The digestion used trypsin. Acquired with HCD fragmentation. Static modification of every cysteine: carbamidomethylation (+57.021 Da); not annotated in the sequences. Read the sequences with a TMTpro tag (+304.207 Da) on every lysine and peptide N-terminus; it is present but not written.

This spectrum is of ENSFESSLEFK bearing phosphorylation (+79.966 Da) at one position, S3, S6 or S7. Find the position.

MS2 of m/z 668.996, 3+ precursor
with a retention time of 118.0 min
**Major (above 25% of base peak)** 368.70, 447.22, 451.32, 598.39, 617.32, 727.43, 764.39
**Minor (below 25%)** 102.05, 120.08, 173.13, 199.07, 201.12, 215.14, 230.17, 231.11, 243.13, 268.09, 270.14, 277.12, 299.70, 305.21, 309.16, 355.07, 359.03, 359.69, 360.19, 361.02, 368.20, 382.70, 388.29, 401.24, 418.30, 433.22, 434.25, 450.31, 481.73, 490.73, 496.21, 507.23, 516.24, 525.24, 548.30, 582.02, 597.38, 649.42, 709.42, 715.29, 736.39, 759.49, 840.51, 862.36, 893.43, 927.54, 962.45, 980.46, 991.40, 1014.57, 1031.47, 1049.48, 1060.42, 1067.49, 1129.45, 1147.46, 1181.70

Judged by b4 at 862.36, b5 at 991.40 and y6 at 1014.57, the fit is to S3 and not to S6. ion(s): y5 at 927.54, b5 at 991.40 and y6 at 1014.57 | fits: S3 | does not fit: S7. The peptide is ENS[Phospho]FESSLEFK, with the modification on S3.

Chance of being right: 99%
Matched peaks: {"102.05": "imm. E", "120.08": "imm. F", "173.13": "SL-CO internal", "201.12": "SL internal", "215.14": "LE-CO internal", "243.13": "LE internal", "277.12": "FE internal", "299.70": "y2^2+", "305.21": "whole tag", "434.25": "b1", "451.32": "y1", "548.30": "b2", "598.39": "y2", "617.32": "b3-H3PO4", "709.42": "y3-H2O", "715.29": "b3", "727.43": "y3", "764.39": "b4-H3PO4", "840.51": "y4", "862.36": "b4", "893.43": "b5-H3PO4", "927.54": "y5", "980.46": "b6-H3PO4", "991.40": "b5", "1014.57": "y6", "1060.42": "b6-H2O", "1067.49": "b7-H3PO4", "1147.46": "b7-H2O"}